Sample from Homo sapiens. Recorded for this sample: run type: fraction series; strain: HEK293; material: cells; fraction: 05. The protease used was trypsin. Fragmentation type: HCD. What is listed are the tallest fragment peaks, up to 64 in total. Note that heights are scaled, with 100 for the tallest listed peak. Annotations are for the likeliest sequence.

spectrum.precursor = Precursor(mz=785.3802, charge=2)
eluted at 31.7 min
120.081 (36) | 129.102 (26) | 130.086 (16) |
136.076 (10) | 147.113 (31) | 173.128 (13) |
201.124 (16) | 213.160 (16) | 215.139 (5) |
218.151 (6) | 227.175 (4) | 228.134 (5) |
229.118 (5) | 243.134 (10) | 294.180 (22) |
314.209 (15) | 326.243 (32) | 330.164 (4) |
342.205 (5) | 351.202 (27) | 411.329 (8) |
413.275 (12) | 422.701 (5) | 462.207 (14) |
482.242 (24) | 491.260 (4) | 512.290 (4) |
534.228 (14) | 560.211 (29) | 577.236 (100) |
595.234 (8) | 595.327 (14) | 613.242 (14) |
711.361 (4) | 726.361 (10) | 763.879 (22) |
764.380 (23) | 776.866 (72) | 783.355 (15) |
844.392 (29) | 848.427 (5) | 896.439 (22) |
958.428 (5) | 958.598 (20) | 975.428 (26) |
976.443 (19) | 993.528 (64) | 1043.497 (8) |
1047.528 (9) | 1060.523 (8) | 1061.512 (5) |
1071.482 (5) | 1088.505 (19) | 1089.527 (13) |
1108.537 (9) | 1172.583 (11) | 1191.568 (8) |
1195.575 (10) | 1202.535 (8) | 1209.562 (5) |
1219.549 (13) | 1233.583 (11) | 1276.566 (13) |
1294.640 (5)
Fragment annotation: 120.081 [imm(F)], 129.102 [y1-H2O+], 130.086 [y1-NH3+], 147.113 [y1+], 294.180 [y2+], 351.202 [y3+], 422.701 [b7++], 462.207 [b3+], 482.242 [y4+], 512.290 [internal PGLML], 560.211 [b4-NH3+], 577.236 [b4+], 595.327 [y5+], 726.361 [y6+], 776.866 [precursor-NH3++], 844.392 [b7+], 975.428 [b8+], 993.528 [y9+], 1060.523 [a9+], 1071.482 [b9-NH3+], 1088.505 [b9+], 1108.537 [y10+], 1191.568 [a10+], 1202.535 [b10-NH3+], 1219.549 [b10+], 1276.566 [b11+]
Interpretation: (carb)-RFDDPGLMLMGFK (confidence 99%)
Theoretical neutral mass: 1568.7480 Da
From protein: X-ray repair cross-complementing protein 6 (XRCC6, P12956)
Location: 339-351
Taxon: Homo sapiens